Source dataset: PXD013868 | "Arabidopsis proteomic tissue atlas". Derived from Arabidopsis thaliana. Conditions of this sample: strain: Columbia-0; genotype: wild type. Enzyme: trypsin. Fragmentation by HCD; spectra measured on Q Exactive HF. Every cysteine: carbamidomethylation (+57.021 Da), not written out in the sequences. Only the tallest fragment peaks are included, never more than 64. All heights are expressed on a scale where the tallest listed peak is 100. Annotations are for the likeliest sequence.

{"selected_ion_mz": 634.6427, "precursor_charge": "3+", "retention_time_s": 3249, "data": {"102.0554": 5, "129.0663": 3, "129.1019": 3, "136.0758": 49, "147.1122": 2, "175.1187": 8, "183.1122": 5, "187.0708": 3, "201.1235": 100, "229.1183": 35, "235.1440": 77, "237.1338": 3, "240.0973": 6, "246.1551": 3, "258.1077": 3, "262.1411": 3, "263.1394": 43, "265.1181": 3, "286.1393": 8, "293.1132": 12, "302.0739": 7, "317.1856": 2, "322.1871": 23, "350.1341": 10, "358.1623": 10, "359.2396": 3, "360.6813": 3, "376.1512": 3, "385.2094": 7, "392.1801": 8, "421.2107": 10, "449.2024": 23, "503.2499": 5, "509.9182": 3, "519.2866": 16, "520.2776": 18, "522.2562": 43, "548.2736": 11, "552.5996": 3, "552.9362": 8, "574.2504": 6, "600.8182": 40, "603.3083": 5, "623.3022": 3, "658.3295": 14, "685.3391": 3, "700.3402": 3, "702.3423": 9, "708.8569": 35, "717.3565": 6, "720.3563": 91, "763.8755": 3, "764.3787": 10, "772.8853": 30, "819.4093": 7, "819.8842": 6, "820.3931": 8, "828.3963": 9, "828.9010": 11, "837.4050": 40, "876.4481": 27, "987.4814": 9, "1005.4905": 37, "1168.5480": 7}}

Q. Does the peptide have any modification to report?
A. No, there is none to report.

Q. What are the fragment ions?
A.
102.06,E immonium
136.08,Y immonium
175.12,y1
201.12,a2
229.12,b2
240.10,int EQ-H2O
258.11,int EQ
322.19,y2
358.16,b3
376.15,int DYP
519.29,y8^2
600.82,y9^2
658.33,y10^2
685.34,y5
700.34,y11-NH3^2
708.86,y11^2
763.88,y12-H2O^2
764.38,y12-NH3^2
772.89,y12^2
828.40,y13-H2O^2
828.90,y13-NH3^2
837.41,y13^2

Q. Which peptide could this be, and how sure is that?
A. {"DLEQTDYPVRHPEFR": "99%"}